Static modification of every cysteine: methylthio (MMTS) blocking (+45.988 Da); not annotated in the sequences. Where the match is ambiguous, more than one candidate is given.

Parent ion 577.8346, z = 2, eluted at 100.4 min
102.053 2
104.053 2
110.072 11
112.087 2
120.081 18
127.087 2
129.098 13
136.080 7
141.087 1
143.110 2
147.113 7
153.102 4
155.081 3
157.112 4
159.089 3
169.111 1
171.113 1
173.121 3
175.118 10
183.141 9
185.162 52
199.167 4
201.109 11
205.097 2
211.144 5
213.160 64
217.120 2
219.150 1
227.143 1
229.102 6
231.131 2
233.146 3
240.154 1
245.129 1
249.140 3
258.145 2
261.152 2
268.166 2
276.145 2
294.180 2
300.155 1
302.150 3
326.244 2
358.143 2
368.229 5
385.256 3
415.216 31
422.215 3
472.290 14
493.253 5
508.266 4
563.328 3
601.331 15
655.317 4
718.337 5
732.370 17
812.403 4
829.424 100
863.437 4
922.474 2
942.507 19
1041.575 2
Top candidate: IVIPMESPIR
Est. probability: 0.99
Other possibilities: none in contention
Modifications: none; Formula: C52H91N13O14S; Calculated monoisotopic mass: 1153.6529 Da; Precursor mass error: +1.5 ppm; Backbone bonds with an ion: 8 of 9; Measured neutral mass: 1153.655 Da
Peak annotations: y7 at 829.424, b2 at 213.160, a2 at 185.162, y7^2 at 415.216, y8 at 942.507, y6 at 732.370, y5 at 601.331, y4 at 472.290, y1 at 175.118, internal PM at 229.102, internal IP at 211.144, y3-17 at 368.229, internal PMESPI at 655.317, y7-17 at 812.403, y3 at 385.256, y9 at 1041.575, b3 at 326.244, internal PME at 358.143, immonium M at 104.053, immonium R-17 at 112.087

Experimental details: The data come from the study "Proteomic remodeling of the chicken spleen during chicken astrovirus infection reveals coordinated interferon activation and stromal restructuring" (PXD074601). The sample was prepared from Gallus gallus. Recorded for this sample: strain: specific-pathogen-free White Leghorn; material: spleen; time: 4 days post-infection. The digesting enzyme was trypsin. The mass spectrometer was Q Exactive.